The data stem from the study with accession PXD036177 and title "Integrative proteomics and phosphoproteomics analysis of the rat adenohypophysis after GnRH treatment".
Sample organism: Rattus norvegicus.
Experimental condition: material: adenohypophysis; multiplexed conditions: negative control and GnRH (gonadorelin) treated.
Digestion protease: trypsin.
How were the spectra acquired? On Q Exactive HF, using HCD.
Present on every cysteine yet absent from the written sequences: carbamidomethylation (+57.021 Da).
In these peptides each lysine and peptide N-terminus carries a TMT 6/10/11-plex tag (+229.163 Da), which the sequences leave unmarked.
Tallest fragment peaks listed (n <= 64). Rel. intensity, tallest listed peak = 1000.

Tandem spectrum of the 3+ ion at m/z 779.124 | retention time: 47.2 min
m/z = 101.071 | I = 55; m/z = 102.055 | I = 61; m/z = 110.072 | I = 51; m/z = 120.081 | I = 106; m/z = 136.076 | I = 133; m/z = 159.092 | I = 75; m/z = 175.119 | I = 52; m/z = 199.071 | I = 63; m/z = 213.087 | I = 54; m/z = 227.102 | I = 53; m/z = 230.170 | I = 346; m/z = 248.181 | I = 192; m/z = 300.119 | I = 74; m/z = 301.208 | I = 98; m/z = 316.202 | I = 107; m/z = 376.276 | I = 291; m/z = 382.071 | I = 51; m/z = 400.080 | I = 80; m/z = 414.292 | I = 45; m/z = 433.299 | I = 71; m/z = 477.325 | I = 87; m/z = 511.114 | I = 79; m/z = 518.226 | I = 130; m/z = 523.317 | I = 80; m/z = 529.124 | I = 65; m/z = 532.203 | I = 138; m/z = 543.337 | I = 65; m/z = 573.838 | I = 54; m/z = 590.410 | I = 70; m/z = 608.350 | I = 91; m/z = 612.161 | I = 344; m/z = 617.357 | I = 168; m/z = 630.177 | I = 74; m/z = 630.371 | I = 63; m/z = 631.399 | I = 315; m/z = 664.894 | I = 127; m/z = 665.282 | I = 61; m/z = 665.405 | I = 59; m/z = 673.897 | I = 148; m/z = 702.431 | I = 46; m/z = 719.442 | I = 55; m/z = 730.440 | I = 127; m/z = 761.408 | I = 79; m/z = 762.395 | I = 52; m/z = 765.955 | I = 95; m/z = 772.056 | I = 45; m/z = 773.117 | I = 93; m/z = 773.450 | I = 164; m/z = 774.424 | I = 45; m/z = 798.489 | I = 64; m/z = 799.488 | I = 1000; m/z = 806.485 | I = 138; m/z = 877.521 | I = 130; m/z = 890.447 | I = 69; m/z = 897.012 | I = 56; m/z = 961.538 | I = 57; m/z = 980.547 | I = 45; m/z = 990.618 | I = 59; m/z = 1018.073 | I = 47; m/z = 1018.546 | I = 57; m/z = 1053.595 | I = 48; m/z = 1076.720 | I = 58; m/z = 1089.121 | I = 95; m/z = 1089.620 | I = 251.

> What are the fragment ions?
376.28  y1 +K
1076.72  y5
897.01  y11^2
961.54  y12^2 +E
1018.07  y13^2 +I
301.21  b1 +A
414.29  b2 +I
543.34  b3 +E
630.37  b4 +S
761.41  b5 +M
890.45  b6 +E
980.55  b13^2
773.12  parent-18^3
773.45  parent-17^3
101.07  Q immonium
102.06  E immonium
230.17  whole tag

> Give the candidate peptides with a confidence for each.
AIESMEQQLTELKK
Assignment confidence: secure